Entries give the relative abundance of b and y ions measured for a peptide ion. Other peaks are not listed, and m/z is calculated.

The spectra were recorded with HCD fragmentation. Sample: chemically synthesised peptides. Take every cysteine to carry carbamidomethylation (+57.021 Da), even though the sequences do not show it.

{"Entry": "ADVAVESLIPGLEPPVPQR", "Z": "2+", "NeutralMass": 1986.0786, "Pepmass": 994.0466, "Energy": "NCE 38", "msms": [[175.119,47,"y1"],[187.071,11,"b2"],[286.140,220,"b3"],[357.177,211,"b4"],[400.230,162,"y3"],[456.245,83,"b5"],[585.288,31,"b6"],[596.352,23,"y5"],[672.320,29,"b7"],[693.404,804,"y6"],[785.404,17,"b8"],[822.447,35,"y7"],[935.531,13,"y8"],[992.552,44,"y9"],[1089.605,999,"y10"],[1202.689,154,"y11"],[1315.773,39,"y12"],[1402.805,55,"y13"],[1531.848,39,"y14"]]}

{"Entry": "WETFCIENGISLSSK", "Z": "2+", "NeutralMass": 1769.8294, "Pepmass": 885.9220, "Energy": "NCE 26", "msms": [[147.113,86,"y1"],[234.145,211,"y2"],[316.129,810,"b2"],[321.177,488,"y3"],[417.177,469,"b3"],[434.261,156,"y4"],[521.293,658,"y5"],[564.245,59,"b4"],[604.303,146,"y11^2"],[634.377,72,"y6"],[677.837,62,"y12^2"],[691.398,335,"y7"],[724.276,85,"b5"],[728.361,167,"y13^2"],[792.882,26,"y14^2"],[805.441,458,"y8"],[837.360,87,"b6"],[934.484,999,"y9"],[966.403,72,"b7"],[1047.568,645,"y10"],[1080.446,24,"b8"],[1137.467,30,"b9"],[1207.599,962,"y11"],[1250.551,125,"b10"],[1354.667,449,"y12"],[1455.715,668,"y13"],[1584.757,52,"y14"]]}

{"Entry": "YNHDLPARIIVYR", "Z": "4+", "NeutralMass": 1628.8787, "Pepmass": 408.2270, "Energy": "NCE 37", "msms": [[175.119,324,"y1"],[265.603,68,"b4^2"],[329.875,16,"y8^3"],[338.182,180,"y2"],[410.264,64,"y6^2"],[415.172,71,"b3"],[437.251,180,"y3"],[445.782,283,"y7^2"],[451.598,25,"y11^3"],[484.241,21,"b8^2"],[494.309,999,"y8^2"],[530.199,202,"b4"],[550.335,189,"y4"],[550.851,238,"y9^2"],[608.364,133,"y10^2"],[643.283,16,"b5"],[663.419,176,"y5"]]}

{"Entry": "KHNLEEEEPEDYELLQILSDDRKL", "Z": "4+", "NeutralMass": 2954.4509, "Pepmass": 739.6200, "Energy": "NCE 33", "msms": [[132.102,49,"y1"],[208.653,39,"y3^2"],[247.148,17,"b4^2"],[260.197,63,"y2"],[266.161,217,"b2"],[266.166,217,"y4^2"],[311.669,81,"b5^2"],[367.196,150,"y6^2"],[376.190,198,"b6^2"],[380.204,106,"b3"],[416.298,291,"y3"],[423.738,144,"y7^2"],[440.712,389,"b7^2"],[480.280,70,"y8^2"],[493.288,128,"b4"],[505.233,302,"b8^2"],[531.325,416,"y4"],[544.309,76,"y9^2"],[553.759,83,"b9^2"],[600.851,98,"y10^2"],[618.281,66,"b10^2"],[622.331,187,"b5"],[646.352,209,"y5"],[649.674,326,"y16^3"],[657.393,95,"y11^2"],[675.794,97,"b11^2"],[721.914,97,"y12^2"],[733.384,999,"y6"],[751.373,205,"b6"],[757.326,53,"b12^2"],[803.446,153,"y13^2"],[821.847,206,"b13^2"],[846.468,860,"y7"],[860.959,145,"y14^2"],[878.389,105,"b14^2"],[880.416,284,"b7"],[925.481,124,"y15^2"],[934.931,21,"b15^2"],[959.552,434,"y8"],[974.007,486,"y16^2"],[998.960,27,"b16^2"],[1009.458,442,"b8"],[1038.528,19,"y17^2"],[1087.611,297,"y9"],[1200.695,141,"y10"],[1235.554,15,"b10"],[1313.779,44,"y11"]]}

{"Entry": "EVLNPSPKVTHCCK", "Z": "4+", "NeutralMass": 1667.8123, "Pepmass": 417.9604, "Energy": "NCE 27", "msms": [[147.113,19,"y1"],[229.118,12,"b2"],[302.620,23,"y4^2"],[307.143,30,"y2"],[343.837,28,"y8^3"],[353.144,24,"y5^2"],[372.848,58,"y9^3"],[402.678,22,"y6^2"],[405.199,999,"y10^3"],[443.213,323,"y11^3"],[454.899,6,"b12^3"],[466.726,69,"y7^2"],[467.174,95,"y3"],[480.908,11,"y12^3"],[515.252,749,"y8^2"],[558.768,382,"y9^2"],[604.233,60,"y4"],[607.294,829,"y10^2"],[664.316,116,"y11^2"],[705.281,111,"y5"],[804.349,113,"y6"],[932.444,22,"y7"],[1029.497,40,"y8"],[1116.529,17,"y9"]]}

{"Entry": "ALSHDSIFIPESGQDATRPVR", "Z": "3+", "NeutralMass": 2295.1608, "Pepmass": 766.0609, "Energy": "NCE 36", "msms": [[175.119,273,"y1"],[185.128,106,"b2"],[272.160,30,"b3"],[350.217,198,"y6^2"],[371.240,164,"y3"],[407.730,25,"y7^2"],[409.219,43,"b4"],[524.246,165,"b5"],[543.786,261,"y10^2"],[608.307,28,"y11^2"],[611.278,140,"b6"],[649.325,34,"b12^2"],[656.834,999,"y12^2"],[699.426,177,"y6"],[713.376,298,"y13^2"],[724.362,89,"b7"],[786.910,425,"y14^2"],[814.453,22,"y7"],[843.452,176,"y15^2"],[871.431,92,"b8"],[886.968,448,"y16^2"],[944.482,371,"y17^2"],[984.515,26,"b9"],[1013.011,39,"y18^2"],[1056.527,71,"y19^2"],[1086.565,28,"y10"],[1113.069,25,"y20^2"],[1297.642,39,"b12"],[1312.660,169,"y12"]]}

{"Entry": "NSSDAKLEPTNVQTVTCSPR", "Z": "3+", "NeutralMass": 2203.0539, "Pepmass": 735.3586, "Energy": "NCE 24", "msms": [[175.119,20,"y1"],[202.082,239,"b2"],[272.172,92,"y2"],[289.114,24,"b3"],[310.645,26,"y5^2"],[359.204,140,"y3"],[360.179,23,"y6^2"],[404.141,55,"b4"],[410.703,32,"y7^2"],[471.730,16,"b9^2"],[474.732,138,"y8^2"],[475.178,44,"b5"],[519.234,208,"y4"],[522.254,56,"b10^2"],[524.266,51,"y9^2"],[579.275,334,"b11^2"],[603.273,39,"b6"],[620.282,829,"y5"],[628.810,452,"b12^2"],[680.338,250,"y12^2"],[692.839,114,"b13^2"],[716.357,86,"b7"],[719.350,564,"y6"],[743.363,234,"b14^2"],[744.859,20,"y13^2"],[792.897,34,"b15^2"],[820.398,999,"y7"],[843.421,57,"b16^2"],[845.400,496,"b8"],[865.449,18,"y15^2"],[900.967,40,"y16^2"],[948.457,795,"y8"],[958.481,101,"y17^2"],[966.952,13,"b18^2"],[1001.997,174,"y18^2"],[1015.478,18,"b19^2"],[1043.500,143,"b10"],[1045.513,40,"y19^2"],[1047.525,113,"y9"],[1157.543,269,"b11"],[1161.568,47,"y10"],[1256.612,190,"b12"],[1262.616,13,"y11"],[1359.669,25,"y12"],[1384.670,40,"b13"]]}